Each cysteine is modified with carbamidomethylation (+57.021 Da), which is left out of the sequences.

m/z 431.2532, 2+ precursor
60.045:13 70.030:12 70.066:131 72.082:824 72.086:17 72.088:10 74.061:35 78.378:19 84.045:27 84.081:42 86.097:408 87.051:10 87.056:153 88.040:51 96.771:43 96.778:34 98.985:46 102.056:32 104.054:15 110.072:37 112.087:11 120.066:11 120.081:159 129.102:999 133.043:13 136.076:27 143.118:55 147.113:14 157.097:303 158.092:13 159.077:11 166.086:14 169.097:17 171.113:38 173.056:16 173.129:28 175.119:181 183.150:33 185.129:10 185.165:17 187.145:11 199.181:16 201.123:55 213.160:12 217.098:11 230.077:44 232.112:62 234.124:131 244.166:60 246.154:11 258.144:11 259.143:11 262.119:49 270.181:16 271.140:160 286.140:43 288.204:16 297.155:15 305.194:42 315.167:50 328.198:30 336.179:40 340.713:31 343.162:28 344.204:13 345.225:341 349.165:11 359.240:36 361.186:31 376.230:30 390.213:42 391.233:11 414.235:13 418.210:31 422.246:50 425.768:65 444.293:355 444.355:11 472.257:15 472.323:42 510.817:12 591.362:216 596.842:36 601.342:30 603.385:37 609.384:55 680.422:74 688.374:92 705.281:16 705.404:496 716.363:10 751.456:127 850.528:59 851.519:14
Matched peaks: 175.12 = y1, 288.20 = y2, 345.23 = y3, 444.29 = y4, 591.36 = y5, 705.40 = y6, 157.10 = b2, 271.14 = b3, 418.21 = b4, 158.09 = y1-NH3, 328.20 = y3-NH3, 688.37 = y6-NH3, 129.10 = a2, 390.21 = a4, 422.25 = precursor-H2O++, 143.12 = int. GL-CO, 171.11 = int. GL, 234.12 = int. NF-CO, 262.12 = int. NF, 270.18 = int. VGL, 361.19 = int. VNF, 72.08 = imm. V, 86.10 = imm. L/I, 87.06 = imm. N, 112.09 = imm. R-NH3, 120.08 = imm. F
Candidate: GVNFVGLR (high)
Modified residues: none
Chemical formula: C39H64N12O10
Monoisotopic mass: 860.4868 Da
Explained intensity: 72%
Bond coverage: 6 of 7
Residues the ladder does not order: G1-V2

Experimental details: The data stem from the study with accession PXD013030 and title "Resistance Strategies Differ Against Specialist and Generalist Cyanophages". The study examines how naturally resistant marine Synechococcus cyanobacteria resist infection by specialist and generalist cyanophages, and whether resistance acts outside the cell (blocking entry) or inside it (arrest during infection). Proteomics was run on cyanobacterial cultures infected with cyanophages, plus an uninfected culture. Sample conditions: organism: Synechococcus; treatment: cyanophage infection. For digestion, trypsin was used. Which instrument and fragmentation? Q Exactive and HCD.